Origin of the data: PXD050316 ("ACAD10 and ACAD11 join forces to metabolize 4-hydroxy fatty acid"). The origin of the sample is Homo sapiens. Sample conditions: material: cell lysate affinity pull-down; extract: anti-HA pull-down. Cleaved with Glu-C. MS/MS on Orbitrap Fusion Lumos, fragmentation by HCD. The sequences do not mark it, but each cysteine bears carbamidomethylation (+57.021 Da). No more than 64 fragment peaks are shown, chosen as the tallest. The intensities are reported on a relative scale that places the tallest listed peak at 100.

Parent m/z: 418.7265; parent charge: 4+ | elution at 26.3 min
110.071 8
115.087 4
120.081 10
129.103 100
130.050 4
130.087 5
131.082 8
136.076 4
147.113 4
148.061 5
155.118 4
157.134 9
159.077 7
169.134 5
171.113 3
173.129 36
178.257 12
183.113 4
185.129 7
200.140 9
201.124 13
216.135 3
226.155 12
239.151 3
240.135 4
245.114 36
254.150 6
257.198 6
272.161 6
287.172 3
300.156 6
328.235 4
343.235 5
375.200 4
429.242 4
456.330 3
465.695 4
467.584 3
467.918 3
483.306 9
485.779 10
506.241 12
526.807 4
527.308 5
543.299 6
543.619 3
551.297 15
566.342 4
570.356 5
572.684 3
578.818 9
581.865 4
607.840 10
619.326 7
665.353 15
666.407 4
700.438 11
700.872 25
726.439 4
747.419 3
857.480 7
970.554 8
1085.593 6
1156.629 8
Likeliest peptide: ASLADIMAKRNQKPE, 99%
PTMs: none | Formula: C70H122N22O23S | Precursor error: -0.3 ppm | Bond coverage: 8 of 14 | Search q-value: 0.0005 | Measured neutral mass: 1670.877 Da
Assigned peaks: [(245.11, "y2"), (700.87, "y12 2+"), (551.30, "y9 2+"), (665.35, "y11 2+"), (607.84, "y10 2+"), (485.78, "y8 2+"), (131.08, "a2"), (970.55, "y8"), (159.08, "b2"), (254.15, "b3-H2O"), (300.16, "internal-LAD"), (272.16, "b3"), (527.31, "internal-KRNQ"), (148.06, "y1"), (130.05, "y1-H2O"), (467.92, "y12 3+ M+1"), (467.58, "y12 3+")]